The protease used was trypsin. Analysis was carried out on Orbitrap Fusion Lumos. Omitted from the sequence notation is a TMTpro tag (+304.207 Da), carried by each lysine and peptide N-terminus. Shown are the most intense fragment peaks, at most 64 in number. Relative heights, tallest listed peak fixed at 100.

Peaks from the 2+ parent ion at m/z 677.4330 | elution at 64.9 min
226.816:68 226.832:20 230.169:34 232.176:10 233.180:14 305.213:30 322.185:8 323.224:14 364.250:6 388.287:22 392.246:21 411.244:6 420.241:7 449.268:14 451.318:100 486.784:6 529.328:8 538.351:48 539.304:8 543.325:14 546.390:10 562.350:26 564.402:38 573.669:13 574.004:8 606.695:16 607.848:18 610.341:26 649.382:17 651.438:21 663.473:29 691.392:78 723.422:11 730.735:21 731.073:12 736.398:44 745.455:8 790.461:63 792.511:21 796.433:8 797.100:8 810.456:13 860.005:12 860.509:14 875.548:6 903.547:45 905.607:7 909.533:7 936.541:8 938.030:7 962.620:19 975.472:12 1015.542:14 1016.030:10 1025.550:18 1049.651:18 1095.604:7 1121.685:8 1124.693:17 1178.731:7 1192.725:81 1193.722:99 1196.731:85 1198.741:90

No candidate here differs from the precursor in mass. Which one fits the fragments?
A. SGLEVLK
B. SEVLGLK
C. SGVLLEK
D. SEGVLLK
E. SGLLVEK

A, sequence SGLEVLK. Matched ions (b and y): 11 for A, 6 for B, 6 for C, 6 for D and 8 for E.

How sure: 99%
Ions assigned: 451.318 = y1 | 564.402 = y2 | 663.473 = y3 | 792.511 = y4 | 962.620 = y6 | 392.246 = b1 | 449.268 = b2 | 562.350 = b3 | 691.392 = b4 | 790.461 = b5 | 903.547 = b6 | 546.390 = y2-H2O | 364.250 = a1 | 875.548 = a6 | 305.213 = intact tag